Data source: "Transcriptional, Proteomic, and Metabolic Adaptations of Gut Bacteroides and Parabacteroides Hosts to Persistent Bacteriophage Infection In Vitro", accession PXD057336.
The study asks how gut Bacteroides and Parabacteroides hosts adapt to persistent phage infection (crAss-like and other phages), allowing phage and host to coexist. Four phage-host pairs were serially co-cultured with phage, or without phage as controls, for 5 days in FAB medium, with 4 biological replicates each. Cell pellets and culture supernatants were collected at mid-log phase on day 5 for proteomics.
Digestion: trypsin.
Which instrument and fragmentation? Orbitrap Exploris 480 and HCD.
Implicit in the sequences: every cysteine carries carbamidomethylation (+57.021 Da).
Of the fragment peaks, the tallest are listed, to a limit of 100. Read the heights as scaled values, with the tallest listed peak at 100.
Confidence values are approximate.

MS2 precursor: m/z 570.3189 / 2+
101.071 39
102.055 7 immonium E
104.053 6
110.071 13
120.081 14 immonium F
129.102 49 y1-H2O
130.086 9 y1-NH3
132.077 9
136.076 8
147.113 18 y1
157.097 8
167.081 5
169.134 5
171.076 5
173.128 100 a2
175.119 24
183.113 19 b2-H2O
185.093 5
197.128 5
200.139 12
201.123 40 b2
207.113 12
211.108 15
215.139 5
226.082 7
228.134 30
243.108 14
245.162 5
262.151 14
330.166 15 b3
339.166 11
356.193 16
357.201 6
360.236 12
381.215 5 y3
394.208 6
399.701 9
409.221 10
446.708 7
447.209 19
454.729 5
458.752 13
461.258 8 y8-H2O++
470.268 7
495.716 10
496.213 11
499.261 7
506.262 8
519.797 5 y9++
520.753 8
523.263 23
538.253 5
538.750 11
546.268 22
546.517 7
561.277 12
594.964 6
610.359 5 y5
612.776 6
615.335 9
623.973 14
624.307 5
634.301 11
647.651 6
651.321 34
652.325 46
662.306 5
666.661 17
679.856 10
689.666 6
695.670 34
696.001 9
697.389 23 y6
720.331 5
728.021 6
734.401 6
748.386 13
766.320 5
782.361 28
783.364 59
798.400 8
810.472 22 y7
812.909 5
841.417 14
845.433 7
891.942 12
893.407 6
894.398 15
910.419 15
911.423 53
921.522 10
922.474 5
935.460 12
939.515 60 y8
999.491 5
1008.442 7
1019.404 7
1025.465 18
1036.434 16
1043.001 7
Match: TVELSTKFSK (confident, 99%)
PTMs: none | Precursor mass error: -0.1 ppm | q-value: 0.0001 | Order not fixed by the main ion series: T6-K7, F8-S9
Further peaks fit a co-eluting peptide: LNQMQNFSR [z=2] - y1 (175.119), b2 (228.134), y2 (262.151), b3 (356.193), y3 (409.221), y4 (523.263), y5 (651.321), y6 (782.361), y7 (910.419)